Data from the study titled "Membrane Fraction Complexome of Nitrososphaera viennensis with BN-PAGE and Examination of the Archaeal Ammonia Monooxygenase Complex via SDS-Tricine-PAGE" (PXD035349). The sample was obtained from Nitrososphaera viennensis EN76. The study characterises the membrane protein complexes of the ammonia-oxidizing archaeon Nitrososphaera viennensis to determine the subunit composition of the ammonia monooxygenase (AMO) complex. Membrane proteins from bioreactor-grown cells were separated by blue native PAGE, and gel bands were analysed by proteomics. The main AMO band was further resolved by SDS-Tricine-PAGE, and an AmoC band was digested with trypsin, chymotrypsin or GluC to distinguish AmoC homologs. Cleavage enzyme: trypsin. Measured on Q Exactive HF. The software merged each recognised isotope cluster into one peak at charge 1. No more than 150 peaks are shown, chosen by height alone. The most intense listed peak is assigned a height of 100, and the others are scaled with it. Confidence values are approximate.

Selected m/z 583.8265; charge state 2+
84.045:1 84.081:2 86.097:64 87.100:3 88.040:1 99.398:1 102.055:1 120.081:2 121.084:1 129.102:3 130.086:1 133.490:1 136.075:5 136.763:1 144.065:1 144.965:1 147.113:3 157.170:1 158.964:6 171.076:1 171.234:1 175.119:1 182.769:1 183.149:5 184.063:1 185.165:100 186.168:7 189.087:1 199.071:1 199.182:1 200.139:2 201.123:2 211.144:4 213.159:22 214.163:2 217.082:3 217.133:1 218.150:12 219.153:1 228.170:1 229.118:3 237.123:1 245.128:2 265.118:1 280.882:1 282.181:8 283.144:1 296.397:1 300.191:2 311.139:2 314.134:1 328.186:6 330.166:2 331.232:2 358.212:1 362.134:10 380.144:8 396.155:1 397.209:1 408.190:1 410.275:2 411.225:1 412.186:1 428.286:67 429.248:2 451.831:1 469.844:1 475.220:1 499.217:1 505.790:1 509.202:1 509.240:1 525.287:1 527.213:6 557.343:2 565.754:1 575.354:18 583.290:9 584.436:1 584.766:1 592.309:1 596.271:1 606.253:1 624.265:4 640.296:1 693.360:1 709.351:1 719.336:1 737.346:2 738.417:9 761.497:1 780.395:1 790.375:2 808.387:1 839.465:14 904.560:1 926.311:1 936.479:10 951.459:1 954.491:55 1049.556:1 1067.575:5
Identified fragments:
| m/z | ion |
|---|---|
| 147.11 | y1 |
| 218.15 | y2 |
| 331.23 | y3 |
| 428.29 | y4 |
| 575.35 | y5 |
| 738.42 | y6 |
| 839.47 | y7 |
| 954.49 | y8 |
| 1067.58 | y9 |
| 213.16 | b2 |
| 328.19 | b3 |
| 129.10 | y1-H2O |
| 130.09 | y1-NH3 |
| 200.14 | y2-H2O |
| 201.12 | y2-NH3 |
| 410.28 | y4-H2O |
| 936.48 | y8-H2O |
| 1049.56 | y9-H2O |
| 525.29 | y9-H2O(2+) |
| 411.23 | b4-H2O |
| 185.17 | a2 |
| 300.19 | a3 |
| 183.15 | int(PI-CO) |
| 189.09 | int(DT-CO) |
| 199.07 | int(DT-H2O) |
| 211.14 | int(PI) |
| 217.08 | int(DT) |
| 217.13 | int(FP-CO) |
| 229.12 | int(ID) |
| 237.12 | int(TY-CO) |
| 245.13 | int(FP) |
| 265.12 | int(TY) |
| 282.18 | int(PIA) |
| 283.14 | int(YF-CO) |
| 311.14 | int(YF) |
| 330.17 | int(IDT) |
| 358.21 | int(FPI) |
| 362.13 | int(DTY-H2O) |
| 380.14 | int(DTY) |
| 408.19 | int(YFP) |
| 412.19 | int(TYF) |
| 429.25 | int(FPIA) |
| 509.24 | int(TYFP) |
| 527.21 | int(DTYF) |
| 84.08 | immonium K-NH3 |
| 86.10 | immonium L/I |
| 88.04 | immonium D |
| 120.08 | immonium F |
| 136.08 | immonium Y |
| 87.10 | immonium L/I+i |
| 186.17 | a2+i |
| 214.16 | b2+i |
| 219.15 | y2+i |
First choice: VIDTYFPIAK
Reliability: 99%
Chemical formula: C57H87N11O15
Calculated monoisotopic mass: 1165.6383 Da
Matched intensity: 90%
Backbone bonds with an ion: 9 of 9
Taxon: Nitrososphaera viennensis
Observed mass: 1165.638 Da